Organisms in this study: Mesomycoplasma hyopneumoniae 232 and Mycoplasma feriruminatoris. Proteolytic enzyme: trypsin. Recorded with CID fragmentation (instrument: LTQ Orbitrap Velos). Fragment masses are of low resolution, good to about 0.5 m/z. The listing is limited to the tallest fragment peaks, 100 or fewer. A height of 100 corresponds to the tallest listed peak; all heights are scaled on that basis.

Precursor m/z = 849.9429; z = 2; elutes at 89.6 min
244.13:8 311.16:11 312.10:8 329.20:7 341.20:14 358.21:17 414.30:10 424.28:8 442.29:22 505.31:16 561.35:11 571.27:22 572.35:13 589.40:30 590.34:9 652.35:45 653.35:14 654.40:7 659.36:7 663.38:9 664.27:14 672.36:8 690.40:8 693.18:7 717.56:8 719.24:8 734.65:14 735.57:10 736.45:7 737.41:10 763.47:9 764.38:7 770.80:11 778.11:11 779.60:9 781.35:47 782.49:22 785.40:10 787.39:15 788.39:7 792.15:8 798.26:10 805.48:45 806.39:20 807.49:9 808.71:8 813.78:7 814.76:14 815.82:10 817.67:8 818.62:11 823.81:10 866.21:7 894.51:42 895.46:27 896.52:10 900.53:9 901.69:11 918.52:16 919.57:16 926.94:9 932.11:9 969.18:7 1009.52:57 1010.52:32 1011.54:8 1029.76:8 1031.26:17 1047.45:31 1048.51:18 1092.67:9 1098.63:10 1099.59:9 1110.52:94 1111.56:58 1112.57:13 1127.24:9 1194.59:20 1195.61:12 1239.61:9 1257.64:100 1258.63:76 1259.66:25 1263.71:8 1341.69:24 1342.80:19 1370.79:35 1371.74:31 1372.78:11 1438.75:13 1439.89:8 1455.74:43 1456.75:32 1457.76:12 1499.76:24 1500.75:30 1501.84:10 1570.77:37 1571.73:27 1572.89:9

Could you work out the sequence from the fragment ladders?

At charge 2+, a precursor m/z of 849.9429 gives a neutral mass of 1697.871 Da.

y ladder, starting at 19.018 for water plus a proton, read from the C-terminus:
y2 244.13: +225.11 = a gap, perhaps K/Q + P
y3 358.21: +114.08 = N
y4 505.31: +147.10 = F
y5 652.35: +147.04 = F
y6 781.35: +129.00 = E
y7 894.51: +113.16 = L/I
y8 1009.52: +115.01 = D
y9 1110.52: +101.00 = T
y10 1257.64: +147.12 = F
y11 1370.79: +113.15 = L/I
y12 1499.76: +128.97 = E
y13 1570.77: +71.01 = A
From the last y ion to the whole peptide (MH+): 128.11 = K/Q

Reading the b ions from the N-terminus, with a proton (1.007) as the start:
b? 329.20: +328.19 = an unassigned stretch
b? 442.29: +113.09 = L/I
b? 589.40: +147.11 = F
b? 690.40: +101.00 = T
b? 805.48: +115.08 = D
b? 918.52: +113.04 = L/I
b? 1047.45: +128.93 = E
b? 1194.59: +147.14 = F
b? 1341.69: +147.10 = F
b? 1455.74: +114.05 = N
From the last b ion to the whole peptide (MH+ - H2O): 225.13 = a gap, perhaps K/Q + P

Sequence with mass gaps: (K/Q)AELFTDLEFFN{225.11}. Leu and Ile weigh the same, so both are written L.

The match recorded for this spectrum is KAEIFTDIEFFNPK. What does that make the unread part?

225.11: PK, 225.148 by calculation
The whole peptide comes to 1697.866 Da, against 1697.871 measured.

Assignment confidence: very strong
Assignments: y2 +PK = 244.13, y3 +N = 358.21, y4 +F = 505.31, y5 +F = 652.35, y6 +E = 781.35, y7 +I = 894.51, y8 +D = 1009.52, y9 +T = 1110.52, y10 +F = 1257.64, y11 +I = 1370.79, y12 +E = 1499.76, y13 +A = 1570.77, b3 +KAE = 329.20, b4 +I = 442.29, b5 +F = 589.40, b6 +T = 690.40, b7 +D = 805.48, b8 +I = 918.52, b9 +E = 1047.45, b10 +F = 1194.59, b11 +F = 1341.69, b12 +N = 1455.74, y3-NH3 = 341.20, y10-H2O = 1239.61, b3-H2O = 311.16, b4-H2O = 424.28, b5-H2O = 571.27, b6-H2O = 672.36, b7-H2O = 787.39, b8-H2O = 900.53, b12-NH3 = 1438.75, a4 = 414.30, a5 = 561.35, b5 M+1 = 590.34, y5 M+1 = 653.35, y6 M+1 = 782.49, b7 M+1 = 806.39, y7 M+1 = 895.46, y8 M+1 = 1010.52, b9 M+1 = 1048.51, y9 M+1 = 1111.56, b10 M+1 = 1195.61, y10 M+1 = 1258.63, b11 M+1 = 1342.80, y11 M+1 = 1371.74, b12-NH3 M+1 = 1439.89, b12 M+1 = 1456.75, y13 M+1 = 1571.73